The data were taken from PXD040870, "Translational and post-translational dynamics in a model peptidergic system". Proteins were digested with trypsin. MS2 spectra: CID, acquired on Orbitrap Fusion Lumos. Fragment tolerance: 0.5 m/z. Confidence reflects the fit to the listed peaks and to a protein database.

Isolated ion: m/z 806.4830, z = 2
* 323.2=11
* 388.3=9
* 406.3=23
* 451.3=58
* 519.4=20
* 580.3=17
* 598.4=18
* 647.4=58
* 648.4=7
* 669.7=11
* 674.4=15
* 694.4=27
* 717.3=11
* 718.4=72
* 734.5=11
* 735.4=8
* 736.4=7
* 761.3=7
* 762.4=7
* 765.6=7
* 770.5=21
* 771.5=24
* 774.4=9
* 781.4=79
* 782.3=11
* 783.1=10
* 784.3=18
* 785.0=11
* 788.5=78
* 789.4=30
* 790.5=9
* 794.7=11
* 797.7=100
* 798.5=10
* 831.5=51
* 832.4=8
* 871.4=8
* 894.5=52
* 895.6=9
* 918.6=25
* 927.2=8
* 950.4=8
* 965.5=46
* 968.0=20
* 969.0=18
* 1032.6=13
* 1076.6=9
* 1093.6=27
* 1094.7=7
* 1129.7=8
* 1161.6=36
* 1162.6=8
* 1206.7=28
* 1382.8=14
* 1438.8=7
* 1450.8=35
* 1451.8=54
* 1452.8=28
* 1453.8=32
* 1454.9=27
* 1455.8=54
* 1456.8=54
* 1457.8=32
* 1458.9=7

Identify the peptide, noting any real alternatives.
* (+304.21)-TLQALSNEK(+304.21), 0.99

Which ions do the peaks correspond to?
797.7: prec-H2O++, 781.4: y(4), 718.4: b(4), 647.4: b(3), 451.3: y(1), 894.5: y(5), 831.5: b(5), 965.5: y(6), 1161.6: b(8), 1206.7: y(8), 1093.6: y(7), 694.4: y(3), 918.6: b(6), 406.3: b(1), 519.4: b(2), 580.3: y(2), 1032.6: b(7), 782.3: y(4) isotope, 1076.6: y(7)-NH3, 895.6: y(5) isotope, 1162.6: b(8) isotope, 832.4: b(5) isotope, 1094.7: y(7) isotope, 648.4: b(3) isotope